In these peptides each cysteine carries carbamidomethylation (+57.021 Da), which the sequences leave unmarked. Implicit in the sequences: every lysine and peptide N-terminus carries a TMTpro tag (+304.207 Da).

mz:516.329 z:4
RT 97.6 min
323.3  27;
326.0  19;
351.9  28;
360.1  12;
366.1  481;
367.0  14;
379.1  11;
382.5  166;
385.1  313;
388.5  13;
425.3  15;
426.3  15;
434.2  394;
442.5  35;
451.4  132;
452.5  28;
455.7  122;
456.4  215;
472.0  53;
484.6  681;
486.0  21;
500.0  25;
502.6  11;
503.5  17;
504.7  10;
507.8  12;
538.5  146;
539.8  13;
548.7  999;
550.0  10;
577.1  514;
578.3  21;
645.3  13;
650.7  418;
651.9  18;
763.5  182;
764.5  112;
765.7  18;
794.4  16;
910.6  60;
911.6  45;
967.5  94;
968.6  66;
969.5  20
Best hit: VVFIFGPDKK
Conf.: confident, 99%
PTMs: only the fixed ones
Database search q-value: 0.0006
Source protein: Peroxiredoxin-6 (Prdx6, O08709)
Residues: 133-142
Neutral mass: 2061.287 Da
Peak assignments: 548.7 y4++, 484.6 b6++, 577.1 y5++, 650.7 y6++, 434.2 y6+++, 385.1 y5+++, 763.5 b4, 382.5 b4++, 451.4 y1, 455.7 b5++, 764.5 b4 isotope, 967.5 b6, 968.6 b6 isotope, 910.6 b5, 472.0 y7+++, 911.6 b5 isotope, 442.5 y2++, 452.5 y1 isotope, 500.0 y3++

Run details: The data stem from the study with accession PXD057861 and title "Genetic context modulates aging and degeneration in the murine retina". Sample from Mus musculus. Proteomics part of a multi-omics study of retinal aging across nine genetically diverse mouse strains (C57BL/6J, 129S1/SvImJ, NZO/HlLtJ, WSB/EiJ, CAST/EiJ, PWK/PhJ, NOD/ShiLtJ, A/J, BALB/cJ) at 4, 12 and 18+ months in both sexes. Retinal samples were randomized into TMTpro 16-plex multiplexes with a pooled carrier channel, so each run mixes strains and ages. The sample: material: retina; mixed conditions: nine mouse strains at 4, 12 and 18 months, both sexes, plus pooled carrier channel. Enzymatic digestion was performed using trypsin. MS/MS on Orbitrap Eclipse, fragmentation by CID. Low-resolution MS/MS; allow 0.5 m/z on fragment masses.